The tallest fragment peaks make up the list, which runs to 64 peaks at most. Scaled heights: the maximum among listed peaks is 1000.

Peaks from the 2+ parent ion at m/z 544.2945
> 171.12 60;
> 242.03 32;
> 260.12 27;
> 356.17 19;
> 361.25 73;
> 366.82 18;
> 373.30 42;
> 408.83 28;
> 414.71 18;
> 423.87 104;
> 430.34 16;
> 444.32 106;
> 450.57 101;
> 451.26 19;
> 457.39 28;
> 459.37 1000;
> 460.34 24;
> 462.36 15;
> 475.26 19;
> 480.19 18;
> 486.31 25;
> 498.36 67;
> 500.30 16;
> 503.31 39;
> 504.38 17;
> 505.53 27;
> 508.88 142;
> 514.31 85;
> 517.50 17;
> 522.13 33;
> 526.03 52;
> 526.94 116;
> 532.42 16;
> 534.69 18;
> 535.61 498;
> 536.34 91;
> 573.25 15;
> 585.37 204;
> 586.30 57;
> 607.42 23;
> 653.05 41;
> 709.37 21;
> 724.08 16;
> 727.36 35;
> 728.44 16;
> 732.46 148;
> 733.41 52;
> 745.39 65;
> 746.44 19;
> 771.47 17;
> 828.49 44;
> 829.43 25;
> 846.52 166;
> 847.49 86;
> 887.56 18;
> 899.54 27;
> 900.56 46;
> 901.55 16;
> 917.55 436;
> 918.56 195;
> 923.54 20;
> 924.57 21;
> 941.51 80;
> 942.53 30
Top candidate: AVANFSHTLK, probability 0.99
Chemical formula: C49H78N14O14; Calculated monoisotopic mass: 1086.5822 Da; Precursor mass error: -7.1 ppm; Bonds covered: 9 of 9; Protein: Sigma 54 modulation/S30EA ribosomal protein C-terminal domain-containing protein (CHLRE_05g237450v5, A0A2K3DSW0); Residues: 96-105; Organism: Chlamydomonas reinhardtii; Order taken from the database: none
Annotated peaks:
> 171.12 60 b2;
> 242.03 32 ?;
> 260.12 27 y2;
> 356.17 19 ?;
> 361.25 73 y3;
> 366.82 18 ?;
> 373.30 42 ?;
> 408.83 28 ?;
> 414.71 18 ?;
> 423.87 104 y7++;
> 430.34 16 ?;
> 444.32 106 ?;
> 450.57 101 y8-H2O++;
> 451.26 19 ?;
> 457.39 28 ?;
> 459.37 1000 y8++;
> 460.34 24 ?;
> 462.36 15 ?;
> 475.26 19 ?;
> 480.19 18 ?;
> 486.31 25 b5-NH3;
> 498.36 67 y4;
> 500.30 16 ?;
> 503.31 39 b5;
> 504.38 17 b5 M+1;
> 505.53 27 ?;
> 508.88 142 y9++;
> 514.31 85 ?;
> 517.50 17 ?;
> 522.13 33 ?;
> 526.03 52 ?;
> 526.94 116 ?;
> 532.42 16 ?;
> 534.69 18 ?;
> 535.61 498 precursor-H2O++;
> 536.34 91 ?;
> 573.25 15 ?;
> 585.37 204 y5;
> 586.30 57 y5 M+1;
> 607.42 23 ?;
> 653.05 41 ?;
> 709.37 21 b7-H2O;
> 724.08 16 ?;
> 727.36 35 b7;
> 728.44 16 b7 M+1;
> 732.46 148 y6;
> 733.41 52 y6 M+1;
> 745.39 65 ?;
> 746.44 19 ?;
> 771.47 17 ?;
> 828.49 44 ?;
> 829.43 25 ?;
> 846.52 166 y7;
> 847.49 86 y7 M+1;
> 887.56 18 ?;
> 899.54 27 y8-H2O;
> 900.56 46 y8-NH3;
> 901.55 16 y8-NH3 M+1;
> 917.55 436 y8;
> 918.56 195 y8 M+1;
> 923.54 20 ?;
> 924.57 21 b9-NH3;
> 941.51 80 b9;
> 942.53 30 b9 M+1

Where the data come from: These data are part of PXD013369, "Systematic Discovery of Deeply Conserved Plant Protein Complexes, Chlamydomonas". Sample: Chlamydomonas reinhardtii. Experimental condition: run type: fraction series; strain: UTEX 2337 (cell wall-less); material: whole cells; extract: nuclear extract (CelLytic PN kit); method: size exclusion fractionation (BioSep-SEC-s4000), Orbitrap Fusion; fraction: 34. Protein digestion was performed with trypsin. Fragment masses are of low resolution, good to about 0.5 m/z.